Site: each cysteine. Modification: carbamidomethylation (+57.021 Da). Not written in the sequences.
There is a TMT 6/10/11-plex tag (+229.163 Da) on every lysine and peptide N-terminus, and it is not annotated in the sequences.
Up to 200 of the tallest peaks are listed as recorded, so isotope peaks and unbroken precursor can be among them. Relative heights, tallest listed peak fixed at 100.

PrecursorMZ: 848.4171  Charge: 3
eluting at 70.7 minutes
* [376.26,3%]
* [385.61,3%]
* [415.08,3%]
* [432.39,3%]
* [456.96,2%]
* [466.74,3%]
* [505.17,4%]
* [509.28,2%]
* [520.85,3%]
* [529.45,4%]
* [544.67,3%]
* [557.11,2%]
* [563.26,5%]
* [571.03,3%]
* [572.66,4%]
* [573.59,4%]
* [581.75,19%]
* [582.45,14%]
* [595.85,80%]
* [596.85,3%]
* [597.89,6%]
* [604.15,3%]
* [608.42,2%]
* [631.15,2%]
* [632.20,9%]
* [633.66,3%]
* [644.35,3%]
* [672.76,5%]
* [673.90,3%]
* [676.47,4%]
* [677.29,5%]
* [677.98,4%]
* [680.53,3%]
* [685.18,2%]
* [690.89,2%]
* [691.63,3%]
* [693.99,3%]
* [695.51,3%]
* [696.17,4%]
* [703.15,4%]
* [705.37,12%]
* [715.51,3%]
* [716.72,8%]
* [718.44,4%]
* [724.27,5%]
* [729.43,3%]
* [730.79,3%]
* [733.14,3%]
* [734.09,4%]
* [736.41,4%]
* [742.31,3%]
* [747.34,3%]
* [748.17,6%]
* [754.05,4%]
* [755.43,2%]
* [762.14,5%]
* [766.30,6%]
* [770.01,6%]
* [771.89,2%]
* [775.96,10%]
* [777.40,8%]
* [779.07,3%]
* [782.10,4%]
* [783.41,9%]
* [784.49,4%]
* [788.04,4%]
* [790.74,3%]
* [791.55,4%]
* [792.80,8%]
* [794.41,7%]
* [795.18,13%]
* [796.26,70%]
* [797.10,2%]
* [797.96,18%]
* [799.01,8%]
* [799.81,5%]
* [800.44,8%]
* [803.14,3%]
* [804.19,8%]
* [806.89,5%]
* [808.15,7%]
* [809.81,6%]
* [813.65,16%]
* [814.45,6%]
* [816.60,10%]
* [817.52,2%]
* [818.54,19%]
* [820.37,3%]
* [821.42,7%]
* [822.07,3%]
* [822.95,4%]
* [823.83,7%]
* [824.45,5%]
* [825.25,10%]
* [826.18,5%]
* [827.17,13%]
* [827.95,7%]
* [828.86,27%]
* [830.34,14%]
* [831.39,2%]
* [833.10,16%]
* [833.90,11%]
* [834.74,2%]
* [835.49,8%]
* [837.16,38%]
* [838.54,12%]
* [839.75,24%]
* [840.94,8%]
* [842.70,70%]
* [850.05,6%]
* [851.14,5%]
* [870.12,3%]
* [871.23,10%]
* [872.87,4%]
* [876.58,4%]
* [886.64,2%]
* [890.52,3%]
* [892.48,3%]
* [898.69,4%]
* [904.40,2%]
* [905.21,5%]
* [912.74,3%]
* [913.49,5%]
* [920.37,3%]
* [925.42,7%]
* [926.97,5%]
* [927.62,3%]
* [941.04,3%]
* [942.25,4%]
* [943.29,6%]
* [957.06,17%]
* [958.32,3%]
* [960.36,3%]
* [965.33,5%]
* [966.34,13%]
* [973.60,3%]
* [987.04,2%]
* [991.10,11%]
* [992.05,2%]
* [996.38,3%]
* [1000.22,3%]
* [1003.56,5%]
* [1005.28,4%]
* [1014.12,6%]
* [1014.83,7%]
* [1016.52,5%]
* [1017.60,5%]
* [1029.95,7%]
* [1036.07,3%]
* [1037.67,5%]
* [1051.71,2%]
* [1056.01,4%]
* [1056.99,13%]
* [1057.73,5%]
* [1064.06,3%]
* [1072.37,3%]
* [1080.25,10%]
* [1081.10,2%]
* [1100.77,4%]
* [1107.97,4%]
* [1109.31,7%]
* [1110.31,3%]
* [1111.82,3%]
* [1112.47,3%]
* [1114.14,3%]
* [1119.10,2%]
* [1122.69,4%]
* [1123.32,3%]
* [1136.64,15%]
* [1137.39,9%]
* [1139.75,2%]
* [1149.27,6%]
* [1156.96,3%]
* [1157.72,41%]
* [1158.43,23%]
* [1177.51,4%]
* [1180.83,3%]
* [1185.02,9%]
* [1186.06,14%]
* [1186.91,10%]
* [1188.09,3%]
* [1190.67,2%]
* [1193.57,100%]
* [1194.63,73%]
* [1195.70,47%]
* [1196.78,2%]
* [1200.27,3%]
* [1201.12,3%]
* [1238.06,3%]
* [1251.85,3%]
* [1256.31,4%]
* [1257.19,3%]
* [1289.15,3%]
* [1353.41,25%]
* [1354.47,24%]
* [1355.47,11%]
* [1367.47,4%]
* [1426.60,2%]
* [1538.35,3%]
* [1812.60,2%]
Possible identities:
* PGTFSNKPGSFNCQMCPR (0.99)
PTMs: only the fixed ones
Formula: C103[13C]8H173N29[15N]2O31S3
Error: +0.4 ppm
Intensity explained: 17%
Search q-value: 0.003
Species: Mus musculus
Measured neutral mass: 2542.229 Da
Fragment matches: 563.26: y4, 595.85: b7^2+, 632.20: b4 or y14-H2O^3+, 842.70: precursor-H2O^3+, 965.33: y7, 991.10: b14^2+, 1056.99: b15^2+, 1112.47: y8, 1136.64: b16^2+, 1185.02: b17^2+, 1190.67: b7, 1353.41: y11, 1354.47: y11 iso1

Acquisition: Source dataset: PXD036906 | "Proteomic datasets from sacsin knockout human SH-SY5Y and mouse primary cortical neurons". In terms of species, the sample is from Mus musculus. Proteolytic enzyme: trypsin. Fragmented using CID. The fragment scans are low resolution (about ±0.5 m/z).